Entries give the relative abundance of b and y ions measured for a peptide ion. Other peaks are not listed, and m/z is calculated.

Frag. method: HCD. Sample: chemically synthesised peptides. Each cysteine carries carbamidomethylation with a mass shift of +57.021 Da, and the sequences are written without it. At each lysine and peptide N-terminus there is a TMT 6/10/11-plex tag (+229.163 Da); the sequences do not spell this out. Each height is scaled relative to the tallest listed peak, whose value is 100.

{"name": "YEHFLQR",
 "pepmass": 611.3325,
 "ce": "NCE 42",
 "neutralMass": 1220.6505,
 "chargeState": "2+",
 "masses": [175.119,303.178,350.698,393.234,403.705,416.262,460.247,522.276,524.277,563.330,659.335,700.389,806.403,829.432,919.488],
 "heights": [94,14,2,35,27,15,4,100,3,17,100,41,30,13,9],
 "assignment": ["y1+","y2+","y5++","b1+","b4++","y3+","b5++","b2+","b6++","y4+","b3+","y5+","b4+","y6+","b5+"]}

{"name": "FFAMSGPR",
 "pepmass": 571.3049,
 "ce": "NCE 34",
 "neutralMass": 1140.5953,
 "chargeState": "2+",
 "masses": [175.119,272.172,329.193,377.239,416.225,524.307,547.266,595.344,618.303,726.385,765.371,813.417,870.438],
 "heights": [46,19,21,86,18,46,15,100,28,53,56,42,47],
 "assignment": ["y1+","y2+","y3+","b1+","y4+","b2+","y5+","b3+","y6+","b4+","y7+","b5+","b6+"]}

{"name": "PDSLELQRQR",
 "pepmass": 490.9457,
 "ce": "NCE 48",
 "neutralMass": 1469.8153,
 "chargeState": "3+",
 "masses": [175.119,294.172,303.178,350.714,442.250,459.279,471.778,515.294,529.282,572.807,642.366,700.421,771.409,884.493,1012.551],
 "heights": [96,2,21,16,100,2,2,15,66,3,16,2,14,2,5],
 "assignment": ["y1+","y4++","y2+","y5++","b2+","y3+","y7++","y8++","b3+","y9++","b4+","y5+","b5+","b6+","b7+"]}

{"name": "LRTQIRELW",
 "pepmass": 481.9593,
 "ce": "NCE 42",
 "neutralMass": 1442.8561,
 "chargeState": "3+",
 "masses": [205.097,250.181,300.705,318.181,343.254,364.734,421.276,563.848,603.325,620.390,716.409,728.462,841.546,844.468,945.515],
 "heights": [88,38,8,19,73,100,54,4,35,8,46,19,27,27,38],
 "assignment": ["y1+","b2++","b3++","y2+","b1+","b4++","b5++","b7++","y4+","b8++","y5+","b4+","b5+","y6+","y7+"]}

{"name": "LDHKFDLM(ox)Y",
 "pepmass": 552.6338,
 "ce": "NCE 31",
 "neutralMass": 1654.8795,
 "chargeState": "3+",
 "masses": [182.081,298.174,329.117,343.254,442.201,458.281,476.803,550.337,595.340,607.850,664.392,737.910],
 "heights": [7,4,9,1,1,11,20,10,2,100,38,9],
 "assignment": ["y1+","b3++","y2+","b1+","y3+","b2+","b4++","b5++","b3+","b6++","b7++","b8++"]}

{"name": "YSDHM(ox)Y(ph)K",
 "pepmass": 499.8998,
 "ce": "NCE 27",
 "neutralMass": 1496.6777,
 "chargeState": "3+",
 "masses": [366.679,376.276,383.674,440.197,452.203,480.266,509.717,561.712,595.292,619.305,732.351,766.341],
 "heights": [48,21,100,44,75,7,17,11,36,44,48,15],
 "assignment": ["b4++","y1+","y3++","b5++","y4++","b2+","y5++","b6++","b3+","y2+","b4+","y3+"]}

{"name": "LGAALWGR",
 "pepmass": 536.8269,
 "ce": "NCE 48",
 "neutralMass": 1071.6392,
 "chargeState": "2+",
 "masses": [175.119,232.140,343.254,400.276,418.220,471.313,531.304,542.350,602.341,655.434,673.378,730.399],
 "heights": [55,13,15,21,9,73,5,100,4,21,3,15],
 "assignment": ["y1+","y2+","b1+","b2+","y3+","b3+","y4+","b4+","y5+","b5+","y6+","y7+"]}